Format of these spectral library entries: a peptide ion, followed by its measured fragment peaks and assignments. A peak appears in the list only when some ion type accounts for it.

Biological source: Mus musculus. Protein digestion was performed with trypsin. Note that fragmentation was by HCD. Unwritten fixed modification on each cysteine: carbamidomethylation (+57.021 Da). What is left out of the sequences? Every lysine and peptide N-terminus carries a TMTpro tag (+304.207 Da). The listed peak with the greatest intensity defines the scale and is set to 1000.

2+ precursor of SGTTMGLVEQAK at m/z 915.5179
305.214 [368] "intact tag"; 392.248 [310] "b1"; 451.321 [1000] "y1";
522.358 [601] "y2"; 550.317 [414] "b3"; 650.417 [360] "y3";
651.367 [317] "b4"; 779.459 [618] "y4"; 782.409 [280] "b5";
839.426 [393] "b6"; 878.528 [443] "y5"; 906.514 [644] "precursor-H2O(2+)";
924.519 [187] "a7"; 952.510 [880] "b7"; 991.614 [182] "y6";
1048.638 [333] "y7"; 1051.579 [622] "b8"; 1179.677 [209] "y8";
1180.618 [564] "b9"; 1280.727 [212] "y9"; 1308.680 [460] "b10";
1379.723 [473] "b11"; 1438.801 [171] "y11"
ID confidence: confident

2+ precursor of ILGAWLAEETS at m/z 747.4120
159.092 [538] "immonium W"; 173.092 [80] "AE-CO internal"; 189.087 [78] "y2-H2O";
201.087 [149] "AE internal"; 207.098 [78] "y2"; 305.215 [131] "intact tag";
418.299 [328] "b1"; 531.384 [143] "b2"; 588.405 [133] "b3";
659.441 [801] "b4"; 817.527 [124] "a5"; 845.520 [1000] "b5";
958.602 [446] "b6"; 1029.640 [170] "b7"; 1158.685 [137] "b8"
ID confidence: confident